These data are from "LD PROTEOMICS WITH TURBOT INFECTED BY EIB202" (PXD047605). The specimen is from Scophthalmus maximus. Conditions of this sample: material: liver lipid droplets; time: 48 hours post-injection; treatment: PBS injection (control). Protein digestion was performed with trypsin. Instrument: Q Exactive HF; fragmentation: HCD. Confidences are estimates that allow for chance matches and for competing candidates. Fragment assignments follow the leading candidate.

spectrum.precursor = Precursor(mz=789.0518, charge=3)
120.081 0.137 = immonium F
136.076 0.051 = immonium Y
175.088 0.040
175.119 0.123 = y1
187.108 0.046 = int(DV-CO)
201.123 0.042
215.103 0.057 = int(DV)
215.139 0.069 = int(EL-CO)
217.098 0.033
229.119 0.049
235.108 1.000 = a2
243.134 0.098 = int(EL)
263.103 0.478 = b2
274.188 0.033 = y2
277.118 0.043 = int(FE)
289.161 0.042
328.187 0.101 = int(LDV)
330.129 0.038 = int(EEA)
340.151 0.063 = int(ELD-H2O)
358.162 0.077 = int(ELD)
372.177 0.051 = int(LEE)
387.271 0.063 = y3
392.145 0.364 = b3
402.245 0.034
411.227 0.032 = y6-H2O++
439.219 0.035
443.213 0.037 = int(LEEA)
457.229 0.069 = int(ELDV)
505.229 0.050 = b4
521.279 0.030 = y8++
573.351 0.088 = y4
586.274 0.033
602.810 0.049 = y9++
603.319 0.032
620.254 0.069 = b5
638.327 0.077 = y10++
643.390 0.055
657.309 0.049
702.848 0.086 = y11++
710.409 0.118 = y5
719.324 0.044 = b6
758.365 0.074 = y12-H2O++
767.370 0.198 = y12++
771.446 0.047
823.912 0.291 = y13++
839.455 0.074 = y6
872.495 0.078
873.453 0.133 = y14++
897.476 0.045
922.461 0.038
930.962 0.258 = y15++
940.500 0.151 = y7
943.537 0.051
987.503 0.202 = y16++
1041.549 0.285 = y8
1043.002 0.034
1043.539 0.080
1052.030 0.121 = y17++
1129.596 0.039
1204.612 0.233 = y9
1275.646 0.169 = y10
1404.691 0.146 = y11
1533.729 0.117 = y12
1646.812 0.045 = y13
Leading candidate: DFELDVLEEAYTTEHWLVR
Confidence: 99%
Modifications: none
Calculated mass: 2364.1274 Da
Mass error: +2.6 ppm
Share of listed intensity explained: 88%
Neutral mass: 2364.134 Da
Order not shown by the fragments: D1-F2
Probable second peptide in the scan: EVAAFAQFGSDLDAATQQLLNR [z=3] - b2 (229.119) | y2 (289.161) | y3 (402.245) | y5 (643.390) | y6 (771.446) | y7 (872.495) | y8 (943.537) | y10 (1129.596)